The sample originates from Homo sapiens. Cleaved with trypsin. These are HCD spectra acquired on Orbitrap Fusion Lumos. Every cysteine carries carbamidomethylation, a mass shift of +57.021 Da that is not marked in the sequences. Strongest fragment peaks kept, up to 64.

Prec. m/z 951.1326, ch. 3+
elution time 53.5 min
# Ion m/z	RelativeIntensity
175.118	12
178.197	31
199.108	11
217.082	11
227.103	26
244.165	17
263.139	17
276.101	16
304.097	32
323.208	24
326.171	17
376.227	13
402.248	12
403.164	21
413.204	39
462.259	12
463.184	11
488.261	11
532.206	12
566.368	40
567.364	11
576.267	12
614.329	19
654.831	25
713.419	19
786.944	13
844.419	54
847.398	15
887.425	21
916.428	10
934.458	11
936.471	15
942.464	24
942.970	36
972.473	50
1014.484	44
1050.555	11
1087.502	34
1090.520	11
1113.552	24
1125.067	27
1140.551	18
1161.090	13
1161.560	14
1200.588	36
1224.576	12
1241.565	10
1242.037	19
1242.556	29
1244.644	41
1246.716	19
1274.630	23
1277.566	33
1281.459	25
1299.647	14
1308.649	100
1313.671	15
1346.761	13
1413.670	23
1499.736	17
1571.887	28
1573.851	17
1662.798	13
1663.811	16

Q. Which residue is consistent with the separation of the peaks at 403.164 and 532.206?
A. Gap: 129.042 | Match: glutamate (E) | Residue mass: 129.043

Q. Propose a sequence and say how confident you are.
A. CE(+14.02)VEAPGPVHVYWLLDGAPVQDTER, probability 0.90

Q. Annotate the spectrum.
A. 844.42 y7 | 972.47 y9 | 1200.59 y11 | 1087.50 y10 | 304.10 b2 | 1125.07 y20^2 | 1274.63 b23^2 | 403.16 b3 | 1499.74 y13 | 1663.81 y14 13C | 276.10 a2 | 1313.67 y12 | 1662.80 y14 | 175.12 y1 | 532.21 b4 | 1090.52 b10 | 488.26 internal-PGPVH

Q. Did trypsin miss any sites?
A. No missed cleavages.